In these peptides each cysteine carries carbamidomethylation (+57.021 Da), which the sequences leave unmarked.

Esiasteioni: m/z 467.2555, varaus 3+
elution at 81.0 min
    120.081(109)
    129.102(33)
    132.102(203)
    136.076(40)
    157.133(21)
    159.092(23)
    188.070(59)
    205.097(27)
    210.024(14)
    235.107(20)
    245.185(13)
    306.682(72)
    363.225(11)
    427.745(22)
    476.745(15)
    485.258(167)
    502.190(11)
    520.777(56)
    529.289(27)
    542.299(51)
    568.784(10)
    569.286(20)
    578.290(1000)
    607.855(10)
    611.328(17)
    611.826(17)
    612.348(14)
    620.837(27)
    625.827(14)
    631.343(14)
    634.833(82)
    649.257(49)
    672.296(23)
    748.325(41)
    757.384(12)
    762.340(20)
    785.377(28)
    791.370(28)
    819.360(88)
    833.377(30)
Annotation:
132.10 → y1+ +L
245.19 → y2+ +L
306.68 → b5++
363.23 → b6++ +L
427.75 → b7++ +E
485.26 → b8++ +D
520.78 → b9++ +A
578.29 → b10++ +D
634.83 → b11++ +L
476.75 → b8-NH3++
569.29 → b10-H2O++
625.83 → b11-H2O++
First choice: ARLRDLEDADLL
P(correct): 99%
Runners-up: n/a
Modifications: none
Formula: C59H102N18O21
Error: -1.4 ppm
Intensity explained: 66%
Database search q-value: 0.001
Protein: Inverted formin-2 (INF2, Q27J81)
Residues the ladder does not order: A1-D5

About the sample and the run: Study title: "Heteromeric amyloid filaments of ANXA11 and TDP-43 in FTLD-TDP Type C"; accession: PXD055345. The biological material was derived from Homo sapiens. The proteins had been digested by chymotrypsin. Precursors were fragmented using HCD; instrument: Q Exactive Plus.